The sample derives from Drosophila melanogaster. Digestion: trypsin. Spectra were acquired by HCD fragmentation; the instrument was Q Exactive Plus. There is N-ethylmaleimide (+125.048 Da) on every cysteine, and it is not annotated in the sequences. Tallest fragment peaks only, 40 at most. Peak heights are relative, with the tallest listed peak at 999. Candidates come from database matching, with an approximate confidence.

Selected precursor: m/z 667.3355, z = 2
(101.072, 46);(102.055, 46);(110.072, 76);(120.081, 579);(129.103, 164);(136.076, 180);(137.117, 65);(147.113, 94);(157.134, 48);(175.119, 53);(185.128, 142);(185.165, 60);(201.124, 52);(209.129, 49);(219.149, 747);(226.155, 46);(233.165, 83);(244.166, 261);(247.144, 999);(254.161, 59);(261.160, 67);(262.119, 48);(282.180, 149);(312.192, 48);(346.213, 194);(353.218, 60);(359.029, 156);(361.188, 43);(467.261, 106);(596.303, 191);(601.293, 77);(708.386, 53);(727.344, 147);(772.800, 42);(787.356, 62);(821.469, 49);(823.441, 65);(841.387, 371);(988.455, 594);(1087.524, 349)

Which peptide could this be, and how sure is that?
VFVFNMENAPR(+10.01)
Probability: 0.99
Alternative assignments: nothing close

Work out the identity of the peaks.
102.055 Imm-E | 120.081 Imm-F | 185.128 y1 | 219.149 a2 | 247.144 b2 | 262.119 int. FN | 282.180 y2 | 346.213 b3 | 353.218 y3 | 361.188 int. VFN | 467.261 y4 | 596.303 y5 | 727.344 y6 | 841.387 y7 | 988.455 y8 | 1087.524 y9

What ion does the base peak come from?
The peak at m/z 247.144 is assigned to b2, which represents the first 2 residues (VF), charge 1+.

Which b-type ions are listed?
b2 and b3.

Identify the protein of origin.
EG:63B12.7 protein (EG:63B12.7, O46087), residues 245 to 255; it is shared, with other genes numbering 1.